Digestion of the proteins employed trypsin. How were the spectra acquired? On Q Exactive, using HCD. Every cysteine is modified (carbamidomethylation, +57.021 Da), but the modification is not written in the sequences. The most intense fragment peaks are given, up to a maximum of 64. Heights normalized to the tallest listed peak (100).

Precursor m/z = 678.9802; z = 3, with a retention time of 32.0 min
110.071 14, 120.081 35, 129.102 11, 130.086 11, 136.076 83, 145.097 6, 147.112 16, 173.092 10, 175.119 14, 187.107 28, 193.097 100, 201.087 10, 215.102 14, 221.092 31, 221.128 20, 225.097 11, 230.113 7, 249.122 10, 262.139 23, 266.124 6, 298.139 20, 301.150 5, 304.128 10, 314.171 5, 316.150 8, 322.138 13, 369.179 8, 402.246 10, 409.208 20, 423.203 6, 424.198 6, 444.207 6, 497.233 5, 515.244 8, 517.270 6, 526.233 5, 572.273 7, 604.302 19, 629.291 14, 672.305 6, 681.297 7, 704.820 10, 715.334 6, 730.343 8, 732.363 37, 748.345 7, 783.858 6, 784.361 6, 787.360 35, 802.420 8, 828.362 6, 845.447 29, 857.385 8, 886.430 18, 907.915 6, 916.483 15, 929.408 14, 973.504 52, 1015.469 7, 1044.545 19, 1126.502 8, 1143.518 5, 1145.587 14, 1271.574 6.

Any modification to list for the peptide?
Nope.

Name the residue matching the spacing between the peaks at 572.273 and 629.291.
The step is 57.018; glycine (G) has residue mass 57.021 and matches it.

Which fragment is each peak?
147.112 y1, 262.139 y2, 409.208 y3, 572.273 y4, 629.291 y5, 730.343 y6, 787.360 y7, 886.430 y8, 1015.469 y9, 1143.518 y10, 1271.574 y11, 704.820 y12²⁺, 748.345 y13²⁺, 783.858 y14²⁺, 857.385 y15²⁺, 907.915 y16²⁺, 221.092 b2, 322.138 b3, 129.102 y1-H2O, 130.086 y1-NH3, 1126.502 y10-NH3, 304.128 b3-H2O, 193.097 a2, 221.128 internal TF-CO, 225.097 internal SH, 249.122 internal TF, 266.124 internal HQ, 110.071 H immonium, 120.081 F immonium, 136.076 Y immonium, 784.361 y14²⁺ 13C

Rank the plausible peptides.
GYTFASHQQEVGTGYFDK (near certain, 99%)

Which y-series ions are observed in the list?
y1, y2, y3, y4, y5, y6, y7, y8, y9, y10, y11, y12, y13, y14, y15 and y16.

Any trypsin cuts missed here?
The peptide contains none.

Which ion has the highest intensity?
m/z 193.097 is assigned as a2, that is, the first 2 residues (GY), charge 1+, minus CO.